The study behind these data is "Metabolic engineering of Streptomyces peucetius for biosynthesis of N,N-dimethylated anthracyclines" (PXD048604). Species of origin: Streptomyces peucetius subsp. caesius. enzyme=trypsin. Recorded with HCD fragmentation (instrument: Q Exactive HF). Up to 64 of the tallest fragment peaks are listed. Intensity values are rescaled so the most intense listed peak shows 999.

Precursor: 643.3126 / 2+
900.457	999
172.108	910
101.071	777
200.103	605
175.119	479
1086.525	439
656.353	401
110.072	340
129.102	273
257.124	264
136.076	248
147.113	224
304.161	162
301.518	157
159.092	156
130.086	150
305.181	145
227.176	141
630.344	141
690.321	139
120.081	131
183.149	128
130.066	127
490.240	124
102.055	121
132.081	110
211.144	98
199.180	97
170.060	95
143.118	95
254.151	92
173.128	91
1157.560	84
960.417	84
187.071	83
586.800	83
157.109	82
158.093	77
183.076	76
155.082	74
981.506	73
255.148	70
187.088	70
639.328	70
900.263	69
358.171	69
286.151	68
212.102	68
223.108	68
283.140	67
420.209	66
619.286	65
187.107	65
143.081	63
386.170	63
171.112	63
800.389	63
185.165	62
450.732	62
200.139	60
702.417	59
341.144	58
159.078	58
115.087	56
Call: [Carbamidomethyl]-AAGEPLAEWER
Probability: 80%
Measured neutral mass: 1284.611 Da
Explained peaks:
101.071	a1
102.055	immonium E
157.109	y1-18
158.093	y1-17
159.078	internal-GE-28
159.092	immonium W
172.108	a2
175.119	y1
183.149	internal-PL-28
187.071	internal-GE
200.103	b2
211.144	internal-PL
257.124	b3
286.151	y2-18
304.161	y2
358.171	a4
386.170	b4
450.732	y7(2+)
490.240	y3
619.286	y4
690.321	y5
900.457	y7
1086.525	y9
1157.560	y10